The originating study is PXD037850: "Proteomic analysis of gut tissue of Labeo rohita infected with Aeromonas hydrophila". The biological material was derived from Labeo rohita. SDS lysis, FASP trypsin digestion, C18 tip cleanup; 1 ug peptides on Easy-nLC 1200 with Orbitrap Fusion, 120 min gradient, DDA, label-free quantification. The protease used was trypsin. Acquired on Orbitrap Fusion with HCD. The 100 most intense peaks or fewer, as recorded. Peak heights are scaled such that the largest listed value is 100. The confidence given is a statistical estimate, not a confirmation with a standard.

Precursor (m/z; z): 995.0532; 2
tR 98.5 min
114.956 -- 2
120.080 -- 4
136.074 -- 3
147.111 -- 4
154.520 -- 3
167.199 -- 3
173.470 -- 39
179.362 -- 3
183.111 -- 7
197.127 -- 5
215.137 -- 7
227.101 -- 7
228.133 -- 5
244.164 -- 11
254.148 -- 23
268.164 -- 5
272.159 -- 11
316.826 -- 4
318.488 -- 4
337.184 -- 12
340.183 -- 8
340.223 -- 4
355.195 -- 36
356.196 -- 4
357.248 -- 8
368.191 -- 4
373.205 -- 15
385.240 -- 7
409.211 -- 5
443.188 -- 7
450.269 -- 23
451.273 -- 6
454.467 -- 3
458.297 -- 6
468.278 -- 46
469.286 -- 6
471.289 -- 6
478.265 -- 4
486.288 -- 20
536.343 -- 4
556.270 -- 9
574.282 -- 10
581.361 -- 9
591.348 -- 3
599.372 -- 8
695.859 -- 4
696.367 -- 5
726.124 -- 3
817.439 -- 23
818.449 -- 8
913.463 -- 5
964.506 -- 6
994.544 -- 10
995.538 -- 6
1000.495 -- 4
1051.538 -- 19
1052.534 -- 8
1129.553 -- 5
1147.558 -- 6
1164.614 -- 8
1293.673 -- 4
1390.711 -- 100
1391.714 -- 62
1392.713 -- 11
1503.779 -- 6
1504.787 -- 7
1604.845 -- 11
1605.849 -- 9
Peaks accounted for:
  1390.711 y12
  1391.714 y12 13C
  468.278 b5-H2O
  254.148 b3-H2O
  817.439 y7
  486.288 b5
  1051.538 y9
  373.205 internal-SAIT
  272.159 b3
  1604.845 y14
  1392.713 y12 13C2
  244.164 y2
  574.282 internal-PEISF
  581.361 b6-H2O
  1605.849 y14 13C
  818.449 y7 13C
  340.183 internal-LPE
  1164.614 y10
  599.372 b6
  1052.534 y9 13C
  357.248 a4
  183.111 b2-H2O
  385.240 b4
  227.101 internal-PE
  1504.787 y13 13C
  215.137 internal-IT
  458.297 a5
  964.506 y8
  1503.779 y13
  197.127 internal-IT-H2O
  696.367 y12++ 13C
  695.859 y12++
  1293.673 y11
  120.080 imm. F
  478.265 y4
  147.111 y1
  591.348 y5
Ranking:
#1 ISAITLPEISFPEISFPK [99%]
PTMs: none | Elemental formula: C95H149N19O27 | Calculated mass: 1988.0870 Da | Precursor error: +2.4 ppm | Explained intensity: 68% | Cleavages seen: 13 of 17 | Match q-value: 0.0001 | From protein: Apolipoprotein B-100-like protein (ROHU_027250, A0A498LFK2) | Residues: 2492-2509